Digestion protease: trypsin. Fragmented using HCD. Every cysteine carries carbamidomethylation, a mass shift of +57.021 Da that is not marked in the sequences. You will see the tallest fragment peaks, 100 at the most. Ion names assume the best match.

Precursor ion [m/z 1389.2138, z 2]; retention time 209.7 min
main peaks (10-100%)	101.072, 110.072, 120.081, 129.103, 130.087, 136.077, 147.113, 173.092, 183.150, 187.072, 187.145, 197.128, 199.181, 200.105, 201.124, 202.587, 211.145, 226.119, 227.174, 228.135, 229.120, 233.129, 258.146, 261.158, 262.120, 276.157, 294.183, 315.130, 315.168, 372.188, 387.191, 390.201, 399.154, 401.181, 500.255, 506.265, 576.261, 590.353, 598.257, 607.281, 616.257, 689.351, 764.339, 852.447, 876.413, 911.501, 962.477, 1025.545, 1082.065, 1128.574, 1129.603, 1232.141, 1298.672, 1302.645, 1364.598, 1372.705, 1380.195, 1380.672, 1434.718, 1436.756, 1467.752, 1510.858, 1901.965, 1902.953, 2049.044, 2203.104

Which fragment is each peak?
147.11 is y1 +K | 261.16 is y2 +N | 390.20 is y3 +E | 576.26 is y5 +GE | 689.35 is y6 +L | 1128.57 is y11 | 1510.86 is y14 +IRL | 1901.97 is y17 +FED | 2049.04 is y18 +F | 1232.14 is y22^2 | 200.11 is b2 +AQ | 315.13 is b3 +D | 616.26 is b6 +TAE | 876.41 is b8 +LF | 129.10 is y1-18 | 130.09 is y1-17 | 372.19 is y3-18 | 399.15 is b4-17 | 598.26 is b6-18 | 1380.20 is parent-18^2 | 1380.67 is parent-17^2 | 173.09 is internal TA | 183.15 is internal LP-28 | 187.07 is internal GE | 199.18 is internal LL-28 | 201.12 is internal DI-28 | 211.15 is internal LP | 227.17 is internal LL | 229.12 is internal DI | 101.07 is imm. Q | 120.08 is imm. F | 1902.95 is y17 M+1

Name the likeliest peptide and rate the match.
AQDTAELFFEDIRLPASALLGEENK - high, 99%

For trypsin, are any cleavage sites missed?
Uncut after R13; total 1.

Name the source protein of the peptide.
Long-chain specific acyl-CoA dehydrogenase, mitochondrial (ACADL, P28330), residues 255 to 279.

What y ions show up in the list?
y1, y2, y3, y5, y6, y11, y14, y17, y18 and y22.

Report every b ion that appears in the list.
b2, b3, b6 and b8.